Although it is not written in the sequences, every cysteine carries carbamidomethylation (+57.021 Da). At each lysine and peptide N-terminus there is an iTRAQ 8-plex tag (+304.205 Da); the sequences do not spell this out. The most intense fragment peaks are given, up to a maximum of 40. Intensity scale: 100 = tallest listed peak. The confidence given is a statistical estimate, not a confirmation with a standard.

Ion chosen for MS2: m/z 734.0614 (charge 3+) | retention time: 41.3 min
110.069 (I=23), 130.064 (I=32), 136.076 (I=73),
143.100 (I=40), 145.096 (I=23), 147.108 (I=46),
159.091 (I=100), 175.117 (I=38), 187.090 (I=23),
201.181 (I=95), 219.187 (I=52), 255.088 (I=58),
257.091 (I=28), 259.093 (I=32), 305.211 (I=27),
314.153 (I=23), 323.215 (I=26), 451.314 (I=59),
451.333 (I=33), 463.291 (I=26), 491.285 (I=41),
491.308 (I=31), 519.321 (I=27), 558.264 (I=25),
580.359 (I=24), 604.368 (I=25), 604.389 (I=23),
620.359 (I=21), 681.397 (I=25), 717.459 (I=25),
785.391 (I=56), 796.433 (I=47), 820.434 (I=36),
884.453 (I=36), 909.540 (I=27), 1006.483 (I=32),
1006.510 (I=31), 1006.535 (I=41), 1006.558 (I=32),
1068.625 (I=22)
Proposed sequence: WIGTEDWVTDIEK (uncertain); WIGTEDWVTDLEK (uncertain); WIGTEDWVLNTEK as its M+1 isotope (outside chance)
Fragment ions for the first candidate:
m/z 159.091: Imm-W
m/z 305.211: whole tag
m/z 451.314: y1
m/z 463.291: a1
m/z 491.285: b1
m/z 580.359: y2
m/z 604.368: b2
m/z 1006.510: b6

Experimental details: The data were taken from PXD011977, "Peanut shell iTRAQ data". Taxonomy: Arachis hypogaea. Conditions of this sample: run type: fraction series; material: shell; extract: high-pH reversed-phase peptide fraction; itraq channels: mixed treatment conditions. Proteolysis: trypsin. Mass spectrometer used: TripleTOF 5600.